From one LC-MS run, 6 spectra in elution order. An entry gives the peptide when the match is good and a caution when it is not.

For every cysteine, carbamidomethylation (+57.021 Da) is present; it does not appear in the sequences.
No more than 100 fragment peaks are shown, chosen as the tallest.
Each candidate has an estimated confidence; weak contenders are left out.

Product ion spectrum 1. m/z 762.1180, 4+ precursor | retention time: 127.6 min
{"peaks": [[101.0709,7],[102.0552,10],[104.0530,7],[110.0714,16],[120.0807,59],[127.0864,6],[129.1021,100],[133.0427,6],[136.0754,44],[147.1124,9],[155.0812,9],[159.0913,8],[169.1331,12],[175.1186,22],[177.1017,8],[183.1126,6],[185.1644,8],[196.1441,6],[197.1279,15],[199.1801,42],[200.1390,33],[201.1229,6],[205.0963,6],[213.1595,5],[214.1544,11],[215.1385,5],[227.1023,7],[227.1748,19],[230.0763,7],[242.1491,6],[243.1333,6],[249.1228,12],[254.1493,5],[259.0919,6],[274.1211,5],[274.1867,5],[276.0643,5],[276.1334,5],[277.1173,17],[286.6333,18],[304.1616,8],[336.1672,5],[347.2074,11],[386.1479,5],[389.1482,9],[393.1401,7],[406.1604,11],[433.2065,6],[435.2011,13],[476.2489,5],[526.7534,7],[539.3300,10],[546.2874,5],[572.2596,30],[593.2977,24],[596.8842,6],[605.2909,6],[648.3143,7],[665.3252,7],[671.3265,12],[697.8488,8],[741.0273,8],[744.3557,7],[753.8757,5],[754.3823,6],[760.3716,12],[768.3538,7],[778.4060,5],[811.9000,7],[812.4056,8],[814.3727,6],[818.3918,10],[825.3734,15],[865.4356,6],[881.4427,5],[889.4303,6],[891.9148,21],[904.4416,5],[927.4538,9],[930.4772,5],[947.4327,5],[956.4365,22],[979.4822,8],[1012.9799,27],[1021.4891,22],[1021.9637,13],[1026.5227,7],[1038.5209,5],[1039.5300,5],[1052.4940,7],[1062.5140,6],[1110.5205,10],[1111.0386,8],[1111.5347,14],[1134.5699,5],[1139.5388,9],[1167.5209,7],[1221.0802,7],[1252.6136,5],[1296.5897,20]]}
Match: AKFEEYGPVIECDIVKDYAFVHMER (99%)
Molecular formula: C138H205N33O41S2
Monoisotopic mass: 3044.4412 Da
Explained intensity: 60%
Bond coverage: 24 of 24
Fragment matches: 102.0552 = imm. E | 104.0530 = imm. M | 110.0714 = imm. H | 120.0807 = imm. F | 127.0864 = int GP-CO | 133.0427 = imm. C(cam) | 136.0754 = imm. Y | 155.0812 = int GP | 169.1331 = int PV-CO | 175.1186 = y1 | 183.1126 = b2-NH3 | 185.1644 = int VI-CO | 197.1279 = int PV | 200.1390 = b2 | 213.1595 = int VI | 215.1385 = int IE-CO | 243.1333 = int IE | 249.1228 = int FE-CO | 254.1493 = int GPV | 259.0919 = int EE | 276.0643 = int CD | 277.1173 = int FE | 286.6333 = y4 2+ | 304.1616 = y2 | 336.1672 = y5 2+ | 347.2074 = b3 | 389.1482 = int CDI | 406.1604 = int FEE | 435.2011 = y3 | 476.2489 = b4 | 526.7534 = y8 2+ | 572.2596 = y4 | 605.2909 = b5 | 648.3143 = y10 2+ | 665.3252 = b17 3+ | 671.3265 = y5 | 697.8488 = y11 2+ | 741.0273 = y18 3+ | 744.3557 = y24 4+ | 754.3823 = y12 2+ | 768.3538 = b6 | 811.9000 = y13 2+ | 812.4056 = y13 2+ isotope | 818.3918 = y6 | 825.3734 = b7 | 889.4303 = y7 | 891.9148 = y14 2+ | 947.4327 = y15-H2O 2+ | 956.4365 = y15 2+ | 1012.9799 = y16 2+ | 1021.4891 = b9 | 1052.4940 = y8 | 1062.5140 = y17 2+ | 1111.0386 = y18 2+ | 1111.5347 = y18 2+ isotope | 1134.5699 = b10 | 1167.5209 = y9 | 1221.0802 = y20 2+

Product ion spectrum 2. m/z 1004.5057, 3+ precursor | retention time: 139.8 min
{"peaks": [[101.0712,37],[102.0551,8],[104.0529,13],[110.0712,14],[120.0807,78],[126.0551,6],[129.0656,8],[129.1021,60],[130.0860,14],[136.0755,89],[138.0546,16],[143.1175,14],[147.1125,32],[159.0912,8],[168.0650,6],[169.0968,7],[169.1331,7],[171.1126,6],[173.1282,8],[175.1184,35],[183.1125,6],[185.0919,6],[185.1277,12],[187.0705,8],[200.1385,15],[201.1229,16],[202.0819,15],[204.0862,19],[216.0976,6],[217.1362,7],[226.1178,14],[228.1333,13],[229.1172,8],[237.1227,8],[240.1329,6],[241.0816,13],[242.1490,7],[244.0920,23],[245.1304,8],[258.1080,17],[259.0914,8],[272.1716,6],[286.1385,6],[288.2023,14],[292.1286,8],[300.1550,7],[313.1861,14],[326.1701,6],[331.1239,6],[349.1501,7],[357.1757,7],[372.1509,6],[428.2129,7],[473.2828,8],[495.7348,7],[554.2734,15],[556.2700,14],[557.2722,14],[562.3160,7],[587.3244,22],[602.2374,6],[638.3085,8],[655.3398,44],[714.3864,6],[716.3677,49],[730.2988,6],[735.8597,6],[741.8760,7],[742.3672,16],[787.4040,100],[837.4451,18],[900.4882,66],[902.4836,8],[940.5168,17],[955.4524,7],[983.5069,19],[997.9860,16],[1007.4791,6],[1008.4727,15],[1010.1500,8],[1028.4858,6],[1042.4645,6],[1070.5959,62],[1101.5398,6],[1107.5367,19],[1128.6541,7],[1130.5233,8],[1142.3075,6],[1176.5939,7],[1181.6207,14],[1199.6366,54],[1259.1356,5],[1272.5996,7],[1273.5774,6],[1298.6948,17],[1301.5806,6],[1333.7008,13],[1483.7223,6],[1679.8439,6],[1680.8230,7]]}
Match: ALQDQVSIQSADAQEQVEGLLAENNALR with an M+1 precursor (65%) or ALQDQVSIQSADAQ(deam)EQVEGLLAENNALR (15%) or ALQDQVSIQSADAQEQ(deam)VEGLLAENNALR (10%)
Source protein: GRIP1-associated protein 1 (GRIPAP1, Q4V328)
Fragment matches for the leading candidate: 101.0712 = imm. Q | 102.0551 = imm. E | 175.1184 = y1 | 185.1277 = b2 | 258.1080 = int ADA | 286.1385 = int VEG | 288.2023 = y2 | 300.1550 = int EGL | 313.1861 = b3 | 357.1757 = int LQD | 372.1509 = int QDQ | 428.2129 = b4 | 473.2828 = y4 | 556.2700 = b5 | 557.2722 = b5 isotope | 587.3244 = y5 | 638.3085 = b6-NH3 | 655.3398 = b6 | 716.3677 = y6 | 742.3672 = b7 | 787.4040 = y7 | 837.4451 = b8-H2O | 900.4882 = y8 | 983.5069 = b9 | 1070.5959 = y10 | 1181.6207 = y11-H2O | 1199.6366 = y11 | 1298.6948 = y12

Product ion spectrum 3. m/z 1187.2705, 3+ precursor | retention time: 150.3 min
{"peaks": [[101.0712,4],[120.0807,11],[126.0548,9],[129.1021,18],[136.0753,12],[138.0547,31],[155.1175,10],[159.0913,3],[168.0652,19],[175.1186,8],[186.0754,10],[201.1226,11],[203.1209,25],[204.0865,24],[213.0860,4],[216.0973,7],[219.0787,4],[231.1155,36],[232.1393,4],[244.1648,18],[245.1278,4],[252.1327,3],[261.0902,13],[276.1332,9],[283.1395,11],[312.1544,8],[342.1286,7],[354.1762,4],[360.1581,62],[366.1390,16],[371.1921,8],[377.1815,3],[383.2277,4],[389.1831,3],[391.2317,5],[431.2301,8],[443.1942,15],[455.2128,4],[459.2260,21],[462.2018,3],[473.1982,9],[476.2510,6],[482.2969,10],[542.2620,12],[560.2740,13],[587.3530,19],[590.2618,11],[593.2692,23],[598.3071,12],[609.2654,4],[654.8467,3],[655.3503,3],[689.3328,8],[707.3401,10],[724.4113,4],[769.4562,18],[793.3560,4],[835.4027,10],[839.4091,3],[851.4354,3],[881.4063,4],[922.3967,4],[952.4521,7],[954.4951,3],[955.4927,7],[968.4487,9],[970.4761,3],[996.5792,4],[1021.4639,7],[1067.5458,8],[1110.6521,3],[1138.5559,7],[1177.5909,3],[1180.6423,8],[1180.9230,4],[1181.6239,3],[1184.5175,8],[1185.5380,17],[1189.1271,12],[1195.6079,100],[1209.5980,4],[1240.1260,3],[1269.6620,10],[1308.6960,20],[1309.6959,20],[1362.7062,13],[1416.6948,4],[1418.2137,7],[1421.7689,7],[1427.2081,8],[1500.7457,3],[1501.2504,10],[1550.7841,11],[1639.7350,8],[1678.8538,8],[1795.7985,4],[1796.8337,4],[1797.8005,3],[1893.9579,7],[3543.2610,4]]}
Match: VMEVTFQGEYPATLVSQGAEIIPSGTEHPVFPK with an M+1 precursor (90%)
Molecular formula: C162H248N38O50S
Monoisotopic mass: 3557.7752 Da
Explained intensity: 59%
Bond coverage: 17 of 32
Source protein: FMR1-interacting protein NUFIP2 (NUFIP2, Q7Z417)
Fragment matches: 101.0712 = imm. Q | 120.0807 = imm. F | 129.1021 = y1-H2O | 136.0753 = imm. Y | 201.1226 = int VT | 203.1209 = a2 | 216.0973 = int SQ | 231.1155 = b2 | 244.1648 = y2 | 245.1278 = int FP | 261.0902 = int ME | 276.1332 = int FQ | 360.1581 = b3 | 371.1921 = int GAEI | 377.1815 = int TFQ | 383.2277 = int PATL | 391.2317 = y3 | 431.2301 = a4 | 459.2260 = b4 | 476.2510 = int VTFQ | 482.2969 = int PATLV | 542.2620 = b5-H2O | 560.2740 = b5 | 587.3530 = y5 | 598.3071 = y11 2+ | 609.2654 = int PSGTEH | 654.8467 = y12 2+ | 655.3503 = y12 2+ isotope | 689.3328 = b6-H2O | 707.3401 = b6 | 724.4113 = y6 | 835.4027 = b7 | 954.4951 = y8 | 955.4927 = y8 isotope | 1021.4639 = b9 | 1177.5909 = y11-H2O | 1180.9230 = p-H2O 3+ | 1184.5175 = b10 | 1195.6079 = y11 | 1269.6620 = y24 2+ | 1308.6960 = y12 | 1309.6959 = y12 isotope | 1362.7062 = y26 2+ | 1418.2137 = y27-NH3 2+ | 1421.7689 = y13 | 1550.7841 = y29 2+ | 1893.9579 = y18

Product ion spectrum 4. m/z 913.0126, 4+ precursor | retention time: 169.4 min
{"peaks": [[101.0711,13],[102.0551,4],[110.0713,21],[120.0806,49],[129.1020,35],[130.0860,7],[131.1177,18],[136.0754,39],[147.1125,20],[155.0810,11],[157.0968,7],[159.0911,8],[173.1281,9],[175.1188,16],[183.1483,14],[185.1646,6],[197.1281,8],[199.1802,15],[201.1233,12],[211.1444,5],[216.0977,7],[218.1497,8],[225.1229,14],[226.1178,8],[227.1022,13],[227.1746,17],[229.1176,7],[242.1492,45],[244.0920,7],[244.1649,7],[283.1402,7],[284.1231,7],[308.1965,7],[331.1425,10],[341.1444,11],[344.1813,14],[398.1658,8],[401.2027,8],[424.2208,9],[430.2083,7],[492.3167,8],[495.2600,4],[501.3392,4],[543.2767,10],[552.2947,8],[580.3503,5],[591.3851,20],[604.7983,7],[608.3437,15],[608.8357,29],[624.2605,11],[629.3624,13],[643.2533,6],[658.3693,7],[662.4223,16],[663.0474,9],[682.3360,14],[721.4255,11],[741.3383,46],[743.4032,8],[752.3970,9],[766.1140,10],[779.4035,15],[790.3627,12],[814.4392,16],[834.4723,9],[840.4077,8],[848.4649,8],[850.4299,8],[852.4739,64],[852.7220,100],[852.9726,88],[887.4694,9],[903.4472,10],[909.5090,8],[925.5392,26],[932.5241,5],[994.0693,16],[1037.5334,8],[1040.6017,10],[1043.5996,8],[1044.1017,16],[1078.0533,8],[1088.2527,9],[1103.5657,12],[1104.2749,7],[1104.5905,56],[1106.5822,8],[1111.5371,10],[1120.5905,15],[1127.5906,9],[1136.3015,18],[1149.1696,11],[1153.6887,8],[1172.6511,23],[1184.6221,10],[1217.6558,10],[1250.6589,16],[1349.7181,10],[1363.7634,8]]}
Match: LQPPSGTELPAFNPIVHPSAITQVLLLANPQKEK with an M+1 precursor (85%) or LQPPSGTELPAFN(deam)PIVHPSAITQVLLLANPQKEK (5%)
Deamidation and a 13C precursor both add about 1 Da.
Molecular formula: C167H271N43O48
Monoisotopic mass: 3647.0087 Da
Explained intensity: 44%
Bond coverage: 11 of 33
Source protein: ADP-ribosylation factor-binding protein GGA1 (GGA1, Q9UJY5)
Fragment matches for the leading candidate: 101.0711 = imm. Q | 102.0551 = imm. E | 110.0713 = imm. H | 120.0806 = imm. F | 129.1020 = y1-H2O | 130.0860 = y1-NH3 | 147.1125 = y1 | 225.1229 = b2-NH3 | 242.1492 = b2 | 283.1402 = int ANP | 344.1813 = int TEL | 401.2027 = int GTEL | 430.2083 = int PAFN | 629.3624 = y5 | 663.0474 = y18 3+ | 743.4032 = y6 | 766.1140 = y21 3+ | 814.4392 = y7 | 852.4739 = y32 4+ | 852.7220 = y32 4+ isotope | 852.9726 = y32 4+ 2nd isotope | 909.5090 = y8-H2O | 925.5392 = y17 2+ | 994.0693 = y18 2+ | 1040.6017 = y9 | 1043.5996 = y19 2+ | 1044.1017 = y19 2+ isotope | 1136.3015 = y32 3+ | 1153.6887 = y10

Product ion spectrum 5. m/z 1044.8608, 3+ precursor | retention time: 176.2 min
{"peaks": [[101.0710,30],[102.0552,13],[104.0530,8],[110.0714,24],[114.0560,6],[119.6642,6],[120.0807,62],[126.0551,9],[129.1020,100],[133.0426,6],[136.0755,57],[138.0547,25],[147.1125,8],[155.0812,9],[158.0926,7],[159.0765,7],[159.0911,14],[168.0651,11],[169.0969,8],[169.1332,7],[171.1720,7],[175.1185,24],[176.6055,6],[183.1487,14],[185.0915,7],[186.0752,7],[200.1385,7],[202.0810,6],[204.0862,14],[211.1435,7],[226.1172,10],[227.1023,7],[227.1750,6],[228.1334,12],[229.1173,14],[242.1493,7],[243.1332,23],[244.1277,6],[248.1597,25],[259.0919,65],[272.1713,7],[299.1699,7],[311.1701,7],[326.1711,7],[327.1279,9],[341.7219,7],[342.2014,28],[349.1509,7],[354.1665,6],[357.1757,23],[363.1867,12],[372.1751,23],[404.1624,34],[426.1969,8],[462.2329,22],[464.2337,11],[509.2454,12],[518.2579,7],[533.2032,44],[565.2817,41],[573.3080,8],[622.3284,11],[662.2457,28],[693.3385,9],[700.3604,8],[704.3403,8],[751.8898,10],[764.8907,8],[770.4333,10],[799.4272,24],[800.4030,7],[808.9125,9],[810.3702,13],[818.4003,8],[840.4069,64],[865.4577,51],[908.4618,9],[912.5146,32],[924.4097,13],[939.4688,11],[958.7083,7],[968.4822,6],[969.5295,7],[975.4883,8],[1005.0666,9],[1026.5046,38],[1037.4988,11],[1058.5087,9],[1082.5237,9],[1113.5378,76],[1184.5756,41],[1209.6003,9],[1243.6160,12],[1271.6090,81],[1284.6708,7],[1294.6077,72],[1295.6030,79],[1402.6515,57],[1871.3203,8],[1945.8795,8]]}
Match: LKSENQVLGQYIENLMSASSVFQTTDTK with an M+1 precursor (90%)
Molecular formula: C135H219N35O48S
Monoisotopic mass: 3130.5492 Da
Explained intensity: 52%
Bond coverage: 19 of 27
Source protein: Short coiled-coil protein (SCOC, Q9UIL1)
Fragment matches: 101.0710 = imm. Q | 102.0552 = imm. E | 104.0530 = imm. M | 120.0807 = imm. F | 129.1020 = y1-H2O | 136.0755 = imm. Y | 147.1125 = y1 | 159.0765 = int SA | 200.1385 = int QV-CO | 228.1334 = int QV | 243.1332 = int IE | 248.1597 = y2 | 299.1699 = int LGQ | 349.1509 = int GQY | 357.1757 = int IEN | 363.1867 = y3 | 462.2329 = int LGQY | 464.2337 = y4 | 565.2817 = y5 | 693.3385 = y6 | 700.3604 = b6 | 751.8898 = b13 2+ | 799.4272 = b7 | 800.4030 = b14-NH3 2+ | 808.9125 = b14 2+ | 840.4069 = y7 | 865.4577 = b15 2+ | 912.5146 = b8 | 939.4688 = y8 | 969.5295 = b9 | 1026.5046 = y9 | 1113.5378 = y10 | 1184.5756 = y11 | 1271.6090 = y12 | 1402.6515 = y13

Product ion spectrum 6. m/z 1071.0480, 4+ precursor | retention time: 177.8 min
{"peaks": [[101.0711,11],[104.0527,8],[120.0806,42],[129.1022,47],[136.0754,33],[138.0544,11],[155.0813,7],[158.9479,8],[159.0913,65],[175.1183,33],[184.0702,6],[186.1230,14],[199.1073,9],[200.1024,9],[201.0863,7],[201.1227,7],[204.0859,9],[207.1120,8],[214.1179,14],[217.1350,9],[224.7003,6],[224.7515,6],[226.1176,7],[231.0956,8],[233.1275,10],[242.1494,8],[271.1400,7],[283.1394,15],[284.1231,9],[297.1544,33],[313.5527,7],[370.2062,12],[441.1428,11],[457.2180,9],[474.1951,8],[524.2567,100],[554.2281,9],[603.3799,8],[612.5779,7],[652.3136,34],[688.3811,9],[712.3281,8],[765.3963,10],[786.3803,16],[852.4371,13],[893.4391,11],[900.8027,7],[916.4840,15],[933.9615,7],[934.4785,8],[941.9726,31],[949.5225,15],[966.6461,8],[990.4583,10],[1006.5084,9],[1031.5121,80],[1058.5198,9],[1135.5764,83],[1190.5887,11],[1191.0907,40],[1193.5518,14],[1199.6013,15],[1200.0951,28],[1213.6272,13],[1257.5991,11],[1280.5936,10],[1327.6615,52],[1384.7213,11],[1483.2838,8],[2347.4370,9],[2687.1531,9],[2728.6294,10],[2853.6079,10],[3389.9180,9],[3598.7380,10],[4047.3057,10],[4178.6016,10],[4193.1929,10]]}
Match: RALEAFDLDPAQWGVNVQPYSGSPANLAVYTALLQPHDR with an M+1 precursor (75%) or RALEAFDLDPAQWGVNVQ(deam)PYSGSPANLAVYTALLQPHDR (10%)
Source protein: Serine hydroxymethyltransferase, mitochondrial (SHMT2, P34897)
Fragment matches for the leading candidate: 101.0711 = imm. Q | 120.0806 = imm. F | 136.0754 = imm. Y | 159.0913 = imm. W | 175.1183 = y1 | 186.1230 = int VN-CO | 200.1024 = int AQ | 201.0863 = int EA | 214.1179 = int VN | 226.1176 = int QP | 242.1494 = int LQ | 271.1400 = int GVN | 283.1394 = int PAN | 284.1231 = int DPA | 297.1544 = int PAQ | 370.2062 = int GVNV | 457.2180 = int WGVN | 524.2567 = y4 | 652.3136 = y5 | 688.3811 = b6 | 765.3963 = y6 | 786.3803 = b7-NH3 | 916.4840 = b8 | 941.9726 = b17 2+ | 949.5225 = y8 | 1031.5121 = b9 | 1135.5764 = y21 2+ | 1191.0907 = y22-NH3 2+ | 1199.6013 = b11 | 1213.6272 = y10 | 1327.6615 = b12

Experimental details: The analysed material came from Homo sapiens. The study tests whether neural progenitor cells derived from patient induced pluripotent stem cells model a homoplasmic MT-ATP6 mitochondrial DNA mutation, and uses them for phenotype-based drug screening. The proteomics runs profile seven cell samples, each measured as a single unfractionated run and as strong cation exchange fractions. enzyme=trypsin. Peptide fragmentation: HCD.